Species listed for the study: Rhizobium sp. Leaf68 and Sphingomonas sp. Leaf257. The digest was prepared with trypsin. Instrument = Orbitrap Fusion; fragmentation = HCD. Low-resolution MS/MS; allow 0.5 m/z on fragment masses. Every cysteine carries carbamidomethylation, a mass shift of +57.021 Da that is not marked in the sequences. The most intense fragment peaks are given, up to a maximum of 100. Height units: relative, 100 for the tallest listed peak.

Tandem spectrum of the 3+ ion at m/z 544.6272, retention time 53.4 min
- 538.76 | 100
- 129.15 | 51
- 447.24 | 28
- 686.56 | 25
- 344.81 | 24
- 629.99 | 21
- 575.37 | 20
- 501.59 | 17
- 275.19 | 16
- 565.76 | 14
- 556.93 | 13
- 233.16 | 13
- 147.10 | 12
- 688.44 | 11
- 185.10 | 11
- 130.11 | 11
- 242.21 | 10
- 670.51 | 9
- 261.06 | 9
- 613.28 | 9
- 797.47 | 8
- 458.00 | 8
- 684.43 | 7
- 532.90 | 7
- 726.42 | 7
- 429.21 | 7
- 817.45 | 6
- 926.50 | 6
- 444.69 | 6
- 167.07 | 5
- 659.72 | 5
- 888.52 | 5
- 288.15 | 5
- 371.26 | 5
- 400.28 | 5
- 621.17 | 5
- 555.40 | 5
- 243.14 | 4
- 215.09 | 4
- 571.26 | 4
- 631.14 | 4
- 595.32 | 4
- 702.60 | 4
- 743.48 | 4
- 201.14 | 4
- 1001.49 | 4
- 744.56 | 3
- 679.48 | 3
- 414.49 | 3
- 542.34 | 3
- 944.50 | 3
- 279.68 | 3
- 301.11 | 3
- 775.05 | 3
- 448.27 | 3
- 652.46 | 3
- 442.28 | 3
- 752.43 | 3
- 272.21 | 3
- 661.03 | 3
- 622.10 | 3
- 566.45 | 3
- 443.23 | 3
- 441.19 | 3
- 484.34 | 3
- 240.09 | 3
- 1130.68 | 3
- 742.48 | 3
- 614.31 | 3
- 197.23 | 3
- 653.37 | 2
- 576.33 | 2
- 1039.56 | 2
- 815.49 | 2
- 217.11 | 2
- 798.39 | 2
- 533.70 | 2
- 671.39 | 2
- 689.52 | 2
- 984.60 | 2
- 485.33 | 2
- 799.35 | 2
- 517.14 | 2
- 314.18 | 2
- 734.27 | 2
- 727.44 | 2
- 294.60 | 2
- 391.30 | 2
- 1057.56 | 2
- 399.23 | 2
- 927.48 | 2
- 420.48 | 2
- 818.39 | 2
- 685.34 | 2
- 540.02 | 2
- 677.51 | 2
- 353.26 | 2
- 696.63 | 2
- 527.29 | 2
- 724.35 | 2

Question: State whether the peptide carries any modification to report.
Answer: No, nothing to report.

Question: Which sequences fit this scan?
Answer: EMLKELAELKGDGAK [99%]

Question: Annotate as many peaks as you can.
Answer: p-H2O(3+) = 538.76, y1-H2O = 129.15, y5 = 447.24, y13(2+) = 686.56, y7(2+) = 344.81, y12(2+) = 629.99, y6 = 575.37, y10(2+) or y14(3+) = 501.59, y3 = 275.19, y11(2+) = 565.76, y11-H2O(2+) = 556.93, a2 = 233.16, y1 = 147.10, y7 = 688.44, b12-H2O(2+) = 670.51, b2 = 261.06, b5-H2O = 613.28, b7-H2O = 797.47, y13(3+) = 458.00, b6-H2O = 726.42, y5-H2O = 429.21, y8 = 817.45, b8-H2O = 926.50, y9 = 888.52, y2-NH3 = 201.14, y10 = 1001.49, b12(2+) = 679.48, b8 = 944.50, y5 13C = 448.27, y11 = 1130.68, y6 13C = 576.33, b9-H2O = 1039.56, b7 = 815.49, y7 13C = 689.52, b9 = 1057.56, y8 13C = 818.39

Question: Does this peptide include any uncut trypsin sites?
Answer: Number missed: 2, directly after K4 and K10.

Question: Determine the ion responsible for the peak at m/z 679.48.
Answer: Assignment for m/z 679.48: b12(2+), i.e. the first 12 residues (EMLKELAELKGD), charge 2+.

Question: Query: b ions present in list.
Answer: b2, b7, b8, b9 and b12.